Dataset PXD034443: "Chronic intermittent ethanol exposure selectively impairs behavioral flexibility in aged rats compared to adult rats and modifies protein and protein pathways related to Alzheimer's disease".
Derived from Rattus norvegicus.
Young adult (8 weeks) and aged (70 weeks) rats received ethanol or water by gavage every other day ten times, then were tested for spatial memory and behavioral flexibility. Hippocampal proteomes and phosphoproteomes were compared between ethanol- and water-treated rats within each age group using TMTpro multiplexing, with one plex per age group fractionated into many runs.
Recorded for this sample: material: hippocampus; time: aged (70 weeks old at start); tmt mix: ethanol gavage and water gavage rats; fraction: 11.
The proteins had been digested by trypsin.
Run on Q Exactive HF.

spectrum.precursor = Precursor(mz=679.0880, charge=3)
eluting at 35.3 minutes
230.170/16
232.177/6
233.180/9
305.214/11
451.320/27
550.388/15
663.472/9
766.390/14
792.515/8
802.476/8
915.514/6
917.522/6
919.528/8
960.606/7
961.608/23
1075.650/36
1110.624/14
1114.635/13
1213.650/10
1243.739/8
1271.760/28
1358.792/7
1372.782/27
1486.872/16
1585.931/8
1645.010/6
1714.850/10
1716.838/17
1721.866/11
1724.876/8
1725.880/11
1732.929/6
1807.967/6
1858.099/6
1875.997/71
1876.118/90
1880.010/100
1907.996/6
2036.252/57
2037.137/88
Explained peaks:
451.320 → y1 +K[+304.2071]
550.388 → y2 +V
663.472 → y3 +I
792.515 → y4 +E
960.606 → y6 +PA
961.608 → b3 +[+304.2071]-SHK[+304.2071]
1075.650 → b4 +N
1243.739 → b6 +PA
1372.782 → b7 +E
305.214 → cleaved tag
Interpretation: [+304.2071]-SHK[+304.2071]NPAEIVK[+304.2071]
Est. probability: 0.99
Modified residues: a TMTpro tag on the N-terminus, a TMTpro tag on K3 and a TMTpro tag on K10
Molecular formula: C73[13C]21H158N18[15N]6O24
Monoisotopic mass: 2034.2407 Da
Mass error: +0.7 ppm
Cleavages seen: 6 of 9
Observed mass: 2034.242 Da